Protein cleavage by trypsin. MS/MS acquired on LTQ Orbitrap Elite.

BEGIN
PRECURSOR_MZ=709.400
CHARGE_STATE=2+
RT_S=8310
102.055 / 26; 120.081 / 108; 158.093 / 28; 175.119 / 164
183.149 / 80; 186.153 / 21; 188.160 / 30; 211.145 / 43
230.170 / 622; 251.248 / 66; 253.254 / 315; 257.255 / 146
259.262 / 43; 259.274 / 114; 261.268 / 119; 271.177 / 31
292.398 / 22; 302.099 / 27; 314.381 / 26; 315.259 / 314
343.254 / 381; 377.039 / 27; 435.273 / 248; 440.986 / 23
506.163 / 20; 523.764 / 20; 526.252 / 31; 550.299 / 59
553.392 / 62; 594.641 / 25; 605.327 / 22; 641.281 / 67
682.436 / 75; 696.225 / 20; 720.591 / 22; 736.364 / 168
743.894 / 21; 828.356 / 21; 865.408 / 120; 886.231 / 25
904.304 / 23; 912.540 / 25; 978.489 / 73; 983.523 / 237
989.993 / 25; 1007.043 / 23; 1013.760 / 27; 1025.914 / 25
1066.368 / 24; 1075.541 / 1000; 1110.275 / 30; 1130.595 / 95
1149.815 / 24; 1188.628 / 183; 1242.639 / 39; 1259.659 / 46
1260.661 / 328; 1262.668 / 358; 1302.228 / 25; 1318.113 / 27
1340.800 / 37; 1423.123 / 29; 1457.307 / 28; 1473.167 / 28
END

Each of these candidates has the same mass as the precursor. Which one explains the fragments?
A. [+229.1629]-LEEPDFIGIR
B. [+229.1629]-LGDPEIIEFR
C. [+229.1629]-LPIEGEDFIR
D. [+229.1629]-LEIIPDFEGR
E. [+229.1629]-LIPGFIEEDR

Which one? C, [+229.1629]-LPIEGEDFIR. b and y ions that find a matching peak: 4 for A, 3 for B, 12 for C, 3 for D and 5 for E.

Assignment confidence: 0.99
Fragment assignments: y1 (175.12) | y3 (435.27) | y4 (550.30) | y6 (736.36) | y7 (865.41) | y8 (978.49) | y9 (1075.54) | b1 (343.25) | b3 (553.39) | b4 (682.44) | b7 (983.52) | b8 (1130.60) | y1-NH3 (158.09) | y2-NH3 (271.18) | a1 (315.26) | PI-CO internal (183.15) | PI internal (211.15) | GED internal (302.10) | PIEGE internal (526.25) | PIEGED internal (641.28) | immonium E (102.06) | immonium F (120.08) | tag ion (230.17)